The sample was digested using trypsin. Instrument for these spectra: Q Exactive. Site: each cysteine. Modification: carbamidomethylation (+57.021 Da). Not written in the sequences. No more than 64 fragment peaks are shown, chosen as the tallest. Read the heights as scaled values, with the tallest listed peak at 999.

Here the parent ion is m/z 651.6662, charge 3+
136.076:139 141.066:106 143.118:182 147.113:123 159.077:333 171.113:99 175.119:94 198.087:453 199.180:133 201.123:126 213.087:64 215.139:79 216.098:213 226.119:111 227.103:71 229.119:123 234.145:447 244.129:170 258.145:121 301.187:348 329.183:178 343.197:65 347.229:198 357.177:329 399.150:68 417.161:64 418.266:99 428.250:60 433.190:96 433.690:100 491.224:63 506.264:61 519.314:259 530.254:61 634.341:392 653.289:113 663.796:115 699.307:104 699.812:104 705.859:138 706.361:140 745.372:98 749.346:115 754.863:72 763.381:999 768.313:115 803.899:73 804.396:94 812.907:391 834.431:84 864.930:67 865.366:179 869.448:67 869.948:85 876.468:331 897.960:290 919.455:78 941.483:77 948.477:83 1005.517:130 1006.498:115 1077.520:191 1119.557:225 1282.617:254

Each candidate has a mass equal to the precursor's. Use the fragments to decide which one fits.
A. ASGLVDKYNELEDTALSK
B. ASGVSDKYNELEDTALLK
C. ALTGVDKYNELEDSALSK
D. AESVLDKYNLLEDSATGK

A, namely ASGLVDKYNELEDTALSK. Matched b and y ions per candidate: 23 for A, 6 for B, 9 for C and 2 for D.

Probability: 99%
Peak assignments:
147.113	y1
234.145	y2
347.229	y3
418.266	y4
519.314	y5
634.341	y6
763.381	y7
876.468	y8
1005.517	y9
1119.557	y10
1282.617	y11
705.859	y12²⁺
812.907	y14²⁺
869.448	y15²⁺
897.960	y16²⁺
941.483	y17²⁺
159.077	b2
216.098	b3
329.183	b4
428.250	b5
834.431	b8
948.477	b9
1077.520	b10
201.123	y4-NH3²⁺
745.372	y7-H2O
754.863	y13-NH3²⁺
804.396	y14-NH3²⁺
141.066	b2-H2O
198.087	b3-H2O
530.254	b10-H2O²⁺
301.187	a4
143.118	int(GL-CO)
171.113	int(GL)
244.129	int(DK)
258.145	int(SGL)
343.197	int(VDK)
357.177	int(NEL)
417.161	int(EDTA)
506.264	int(VDKY)
136.076	Imm-Y
706.361	y12²⁺ M+1
869.948	y15²⁺ M+1